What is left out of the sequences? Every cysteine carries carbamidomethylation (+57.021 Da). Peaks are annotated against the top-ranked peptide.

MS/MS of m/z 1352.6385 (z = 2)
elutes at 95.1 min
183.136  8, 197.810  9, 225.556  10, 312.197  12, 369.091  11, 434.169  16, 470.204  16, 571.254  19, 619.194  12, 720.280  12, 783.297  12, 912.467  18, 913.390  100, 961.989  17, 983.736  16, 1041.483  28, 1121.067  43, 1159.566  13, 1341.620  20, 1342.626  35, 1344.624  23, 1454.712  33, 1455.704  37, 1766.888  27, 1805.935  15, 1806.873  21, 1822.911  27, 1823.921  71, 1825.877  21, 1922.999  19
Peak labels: 470.204 y3, 571.254 y4, 912.467 y16²⁺, 913.390 y7, 961.989 y17²⁺, 1041.483 y8, 1121.067 y20²⁺, 1342.626 y11, 1455.704 y12, 1766.888 y15, 1806.873 y16-NH3, 1823.921 y16, 1922.999 y17
Proposed peptides:
#1 GYENGNFVGPTIISN(+0.98)VKPNMTCYK, probability 0.80

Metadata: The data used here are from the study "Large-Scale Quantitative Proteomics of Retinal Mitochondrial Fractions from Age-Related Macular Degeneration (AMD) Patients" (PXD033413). Source species: Homo sapiens. Conditions of this sample: material: retinal pigment epithelium, organelle-enriched fraction; clinical group: early AMD (Minnesota Grading System stage 2). Proteins were cut into peptides with trypsin. For these measurements the instrument was Orbitrap Fusion Lumos.